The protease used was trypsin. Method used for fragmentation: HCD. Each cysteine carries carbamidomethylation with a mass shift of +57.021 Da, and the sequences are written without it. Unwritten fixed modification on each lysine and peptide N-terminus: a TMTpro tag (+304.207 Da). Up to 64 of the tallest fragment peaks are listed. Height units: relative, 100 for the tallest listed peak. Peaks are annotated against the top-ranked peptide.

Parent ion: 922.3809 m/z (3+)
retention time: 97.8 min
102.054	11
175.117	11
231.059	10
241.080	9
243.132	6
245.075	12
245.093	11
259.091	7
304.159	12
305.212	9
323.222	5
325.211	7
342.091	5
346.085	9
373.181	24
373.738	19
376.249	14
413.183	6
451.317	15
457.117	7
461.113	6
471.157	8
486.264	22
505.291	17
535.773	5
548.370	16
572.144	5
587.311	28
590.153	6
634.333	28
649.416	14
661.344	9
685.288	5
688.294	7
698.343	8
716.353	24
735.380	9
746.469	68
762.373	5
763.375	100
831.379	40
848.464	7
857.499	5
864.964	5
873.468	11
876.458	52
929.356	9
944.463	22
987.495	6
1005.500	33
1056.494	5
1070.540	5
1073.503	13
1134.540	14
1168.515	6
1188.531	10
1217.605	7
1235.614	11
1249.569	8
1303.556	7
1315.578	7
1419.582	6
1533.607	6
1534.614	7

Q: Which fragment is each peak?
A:
175.117,y1
304.159,y2
471.157,y3
685.288,y5
929.356,y7
376.249,b1
505.291,b2
634.333,b3
763.375,b4
876.458,b5
1005.500,b6
1134.540,b7
1249.569,b8
373.181,y3-98
486.264,y4-98
587.311,y5-98
716.353,y6-98
831.379,y7-98
944.463,y8-98
1073.503,y9-98
1188.531,y10-98
1303.556,y11-98
1533.607,y13-98
987.495,b6-18
735.380,a4
848.464,a5
231.059,internal-DD
241.080,internal-EE-18
243.132,internal-EL
245.075,internal-ED
259.091,internal-EE
346.085,internal-DDD
461.113,internal-DDDD
102.054,imm. E
305.212,tag ion
1534.614,y13-98 M+1

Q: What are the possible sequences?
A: AEEELEEDDDDELDETLS(+79.97)ER
Confidence in the match: 99%
Next best: none

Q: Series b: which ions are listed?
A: b1, b2, b3, b4, b5, b6, b7 and b8.

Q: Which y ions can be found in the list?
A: y1, y2, y3, y5 and y7.

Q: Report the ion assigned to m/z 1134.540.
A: The peak at m/z 1134.540 is assigned to b7, which represents the first 7 residues (AEEELEE), charge 1+.

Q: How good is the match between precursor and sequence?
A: Referenced to the computed m/z of 922.3838, the error is -3.2 ppm.